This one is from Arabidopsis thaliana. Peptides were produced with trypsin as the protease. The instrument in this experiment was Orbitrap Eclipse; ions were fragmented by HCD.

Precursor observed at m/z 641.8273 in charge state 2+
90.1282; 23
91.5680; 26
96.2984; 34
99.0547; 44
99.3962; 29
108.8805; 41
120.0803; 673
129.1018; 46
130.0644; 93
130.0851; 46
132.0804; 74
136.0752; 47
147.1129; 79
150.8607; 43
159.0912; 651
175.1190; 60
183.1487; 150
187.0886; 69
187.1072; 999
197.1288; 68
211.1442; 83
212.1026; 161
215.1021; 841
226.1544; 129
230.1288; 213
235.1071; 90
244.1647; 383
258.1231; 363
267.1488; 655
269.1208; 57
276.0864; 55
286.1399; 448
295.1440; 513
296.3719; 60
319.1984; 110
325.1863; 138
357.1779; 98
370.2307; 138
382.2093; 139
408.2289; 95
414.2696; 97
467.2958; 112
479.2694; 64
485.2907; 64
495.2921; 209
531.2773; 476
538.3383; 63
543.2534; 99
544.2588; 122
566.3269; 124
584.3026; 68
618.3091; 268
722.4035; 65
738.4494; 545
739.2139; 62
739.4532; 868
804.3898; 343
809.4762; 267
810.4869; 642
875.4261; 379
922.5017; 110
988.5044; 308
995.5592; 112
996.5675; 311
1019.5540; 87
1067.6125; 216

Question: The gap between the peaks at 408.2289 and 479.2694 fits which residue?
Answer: The match is alanine (A): gap 71.0405, residue mass 71.0371.

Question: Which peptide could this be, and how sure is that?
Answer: FFIAWSPDTAK - 0.99

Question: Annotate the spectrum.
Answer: 147.1129 y1, 319.1984 y3, 531.2773 y5, 618.3091 y6, 804.3898 y7, 875.4261 y8, 988.5044 y9, 295.1440 b2, 408.2289 b3, 479.2694 b4, 129.1018 y1-H2O, 130.0851 y1-NH3, 267.1488 a2, 120.0803 F immonium, 159.0912 W immonium